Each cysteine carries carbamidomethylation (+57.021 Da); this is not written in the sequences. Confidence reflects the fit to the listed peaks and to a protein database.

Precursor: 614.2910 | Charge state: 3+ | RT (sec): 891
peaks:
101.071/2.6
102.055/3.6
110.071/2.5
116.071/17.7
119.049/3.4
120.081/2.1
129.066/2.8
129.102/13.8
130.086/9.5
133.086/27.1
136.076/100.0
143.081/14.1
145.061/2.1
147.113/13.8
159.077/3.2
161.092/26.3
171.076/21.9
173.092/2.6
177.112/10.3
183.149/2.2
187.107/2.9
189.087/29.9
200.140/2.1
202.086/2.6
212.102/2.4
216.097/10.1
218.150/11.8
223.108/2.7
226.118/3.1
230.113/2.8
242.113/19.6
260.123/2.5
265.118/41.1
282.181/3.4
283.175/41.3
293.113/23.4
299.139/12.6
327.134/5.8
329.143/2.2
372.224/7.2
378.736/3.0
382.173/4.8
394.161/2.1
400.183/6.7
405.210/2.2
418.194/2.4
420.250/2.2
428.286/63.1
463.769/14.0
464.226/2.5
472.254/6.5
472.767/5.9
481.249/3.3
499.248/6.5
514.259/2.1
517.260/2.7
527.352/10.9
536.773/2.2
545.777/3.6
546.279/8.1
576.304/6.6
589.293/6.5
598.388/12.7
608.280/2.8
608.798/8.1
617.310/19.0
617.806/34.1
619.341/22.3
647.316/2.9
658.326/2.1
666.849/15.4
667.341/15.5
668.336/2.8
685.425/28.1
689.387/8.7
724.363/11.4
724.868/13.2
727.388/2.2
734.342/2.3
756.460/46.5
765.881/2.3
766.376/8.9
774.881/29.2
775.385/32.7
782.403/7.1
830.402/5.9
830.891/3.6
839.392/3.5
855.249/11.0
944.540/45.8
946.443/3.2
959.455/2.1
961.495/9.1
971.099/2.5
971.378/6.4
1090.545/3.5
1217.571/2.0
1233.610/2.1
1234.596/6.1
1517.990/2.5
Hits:
1. YETNVGSQ(deam)GSQLSRGEK (prob. 98%)
Mods: deamidation on Q8 | Molecular formula: C75H121N23O31 | Matched intensity: 39% | Bonds covered: 11 of 16 | Precursor neutral mass: 1839.851 Da | Residues whose order the peaks leave open: G9-Q11, S13-E16
Explained peaks: 101.07 (imm(Q)) | 102.06 (imm(E)) | 129.10 (y_1-18) | 130.09 (y_1-17) | 136.08 (imm(Y)) | 147.11 (y_1) | 265.12 (a_2) | 293.11 (b_2) | 394.16 (b_3) | 472.25 (y_4-17) | 481.25 (y_9^2) | 536.77 (y_10-18^2) | 545.78 (y_10^2) | 576.30 (y_5) | 589.29 (y_11^2) | 608.28 (p-18^3) | 608.80 (y_12-18^2) | 617.81 (y_12^2) | 658.33 (y_13-18^2) | 667.34 (y_13^2) | 689.39 (y_6) | 724.36 (y_14^2) | 724.87 (y_14^2 iso1) | 765.88 (y_15-18^2) | 766.38 (y_15-17^2) | 774.88 (y_15^2) | 775.39 (y_15^2 iso1) | 830.40 (y_16-18^2) | 830.89 (y_16-17^2) | 839.39 (y_16^2) | 961.50 (y_9) | 1090.55 (y_10) | 1217.57 (y_12-17) | 1234.60 (y_12)

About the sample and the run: The biological source of the sample is Homo sapiens. Recorded for this sample: method: Q Exactive, LC-MS/MS. Enzyme used for proteolysis: trypsin. Peptides were fragmented with HCD.